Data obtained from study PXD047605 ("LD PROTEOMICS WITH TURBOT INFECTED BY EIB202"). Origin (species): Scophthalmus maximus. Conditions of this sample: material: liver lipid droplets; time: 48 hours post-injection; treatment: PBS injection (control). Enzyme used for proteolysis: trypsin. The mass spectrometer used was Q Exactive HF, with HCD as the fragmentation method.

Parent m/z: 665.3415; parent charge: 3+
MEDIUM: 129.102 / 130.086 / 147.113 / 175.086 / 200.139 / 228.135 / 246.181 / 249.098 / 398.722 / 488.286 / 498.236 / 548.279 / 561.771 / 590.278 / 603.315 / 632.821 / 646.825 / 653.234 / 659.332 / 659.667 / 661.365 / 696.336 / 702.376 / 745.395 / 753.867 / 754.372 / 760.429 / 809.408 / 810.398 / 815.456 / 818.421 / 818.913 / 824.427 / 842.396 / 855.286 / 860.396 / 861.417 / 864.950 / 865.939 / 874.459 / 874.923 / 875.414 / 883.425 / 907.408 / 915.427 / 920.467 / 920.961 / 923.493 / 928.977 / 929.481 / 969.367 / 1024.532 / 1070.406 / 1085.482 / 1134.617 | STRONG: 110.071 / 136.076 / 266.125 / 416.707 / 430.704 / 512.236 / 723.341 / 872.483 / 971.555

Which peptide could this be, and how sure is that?
HQTQIDHYVGLVN(deam)NQVK - secure, 98%

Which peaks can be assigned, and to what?
m/z 110.071: immonium H
m/z 129.102: y1-H2O
m/z 130.086: y1-NH3
m/z 136.076: immonium Y
m/z 147.113: y1
m/z 175.086: b3-H2O^2+
m/z 200.139: internal QV-CO
m/z 228.135: internal QV
m/z 246.181: y2
m/z 249.098: b2-NH3
m/z 266.125: b2
m/z 430.704: b7^2+
m/z 488.286: y4
m/z 512.236: b8^2+
m/z 561.771: b9^2+
m/z 590.278: b10^2+
m/z 603.315: y5
m/z 646.825: b11^2+
m/z 659.332: prec-H2O^3+
m/z 659.667: prec-NH3^3+
m/z 702.376: y6
m/z 723.341: b6
m/z 753.867: b13^2+
m/z 754.372: b13^2+ iso1
m/z 815.456: y7
m/z 842.396: b7-H2O
m/z 860.396: b7
m/z 864.950: y15^2+
m/z 872.483: y8
m/z 874.923: b15^2+
m/z 920.467: y16-NH3^2+
m/z 920.961: y16-NH3^2+ iso1
m/z 928.977: y16^2+
m/z 929.481: y16^2+ iso1
m/z 971.555: y9
m/z 1134.617: y10

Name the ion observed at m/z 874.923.
The peak at m/z 874.923 is assigned to b15^2+, which represents the first 15 residues (HQTQIDHYVGLVNNQ), charge 2+.

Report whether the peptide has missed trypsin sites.
No missed sites.

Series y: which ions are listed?
y1, y2, y4, y5, y6, y7, y8, y9, y10, y15 and y16.

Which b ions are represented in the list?
b2, b6, b7, b8, b9, b10, b11, b13 and b15.